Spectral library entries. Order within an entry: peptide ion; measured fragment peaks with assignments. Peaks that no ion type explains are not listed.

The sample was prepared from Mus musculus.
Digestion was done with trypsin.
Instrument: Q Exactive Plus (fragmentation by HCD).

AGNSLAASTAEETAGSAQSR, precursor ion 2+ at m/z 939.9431
-----
1365.631 / 999 "y14"
1294.588 / 898 "y13"
1436.658 / 810 "y15"
1207.556 / 480 "y12"
605.303 / 479 "y6"
1035.467 / 417 "y10"
1106.507 / 402 "y11"
568.272 / 307 "b7-NH3"
906.435 / 293 "y9"
497.237 / 277 "b6-NH3"
777.384 / 261 "y8"
330.141 / 239 "b4"
1418.644 / 211 "b16"
243.109 / 185 "b3"
175.120 / 176 "y1"
312.132 / 154 "b4-H2O"
343.199 / 149 "internal SLAA"
496.253 / 126 "b6-H2O"
461.246 / 125 "y4"
426.195 / 124 "b5-NH3"
585.300 / 107 "b7"
201.126 / 96 "internal SL"
-----
Est. probability: 0.99